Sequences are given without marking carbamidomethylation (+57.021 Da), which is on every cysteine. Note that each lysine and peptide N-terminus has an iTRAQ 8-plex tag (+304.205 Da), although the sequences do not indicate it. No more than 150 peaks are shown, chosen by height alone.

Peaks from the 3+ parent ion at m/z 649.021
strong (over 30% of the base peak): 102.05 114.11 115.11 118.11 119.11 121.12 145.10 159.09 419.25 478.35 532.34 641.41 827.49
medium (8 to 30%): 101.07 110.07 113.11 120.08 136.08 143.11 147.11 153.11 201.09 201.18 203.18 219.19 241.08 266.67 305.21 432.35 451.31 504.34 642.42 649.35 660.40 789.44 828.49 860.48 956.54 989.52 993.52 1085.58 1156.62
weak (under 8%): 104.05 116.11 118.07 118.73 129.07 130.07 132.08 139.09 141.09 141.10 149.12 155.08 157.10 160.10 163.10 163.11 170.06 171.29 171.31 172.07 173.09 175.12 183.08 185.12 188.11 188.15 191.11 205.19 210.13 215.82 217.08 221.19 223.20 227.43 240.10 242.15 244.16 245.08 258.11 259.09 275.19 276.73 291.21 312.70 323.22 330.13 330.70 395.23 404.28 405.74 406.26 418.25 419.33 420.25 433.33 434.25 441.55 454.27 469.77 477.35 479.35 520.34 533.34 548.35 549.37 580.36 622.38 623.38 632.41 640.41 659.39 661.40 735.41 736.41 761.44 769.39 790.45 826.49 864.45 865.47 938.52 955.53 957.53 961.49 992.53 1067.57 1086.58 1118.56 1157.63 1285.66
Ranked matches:
* QRAQ(deam)AEERYGK (prob. 0.80)
* Q(deam)RAQAEERYGK (prob. 0.10)
The site of the modification is ambiguous.
Peaks accounted for (best match):
451.31 → y1 +K
827.49 → y4 +RYG
956.54 → y5 +E
1085.58 → y6 +E
1156.62 → y7 +A
1285.66 → y8 +Q(deam)
660.40 → b3 +QRA
330.70 → b3^2
789.44 → b4 +Q(deam)
395.23 → b4^2
860.48 → b5 +A
989.52 → b6 +E
1118.56 → b7 +E
405.74 → y4-NH3^2
938.52 → y5-H2O
469.77 → y5-H2O^2
1067.57 → y6-H2O
632.41 → a3
101.07 → immonium Q
102.05 → immonium E
136.08 → immonium Y
305.21 → whole tag
113.11 → reporter
114.11 → reporter
115.11 → reporter
116.11 → reporter
118.11 → reporter
119.11 → reporter
121.12 → reporter
790.45 → b4 13C
828.49 → y4 13C
957.53 → y5 13C
1086.58 → y6 13C
1157.63 → y7 13C

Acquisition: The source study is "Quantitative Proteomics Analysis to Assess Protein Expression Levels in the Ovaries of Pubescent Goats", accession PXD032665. The analysed material came from Capra hircus. Peptides were produced with trypsin as the protease. For these measurements the instrument was Q Exactive HF.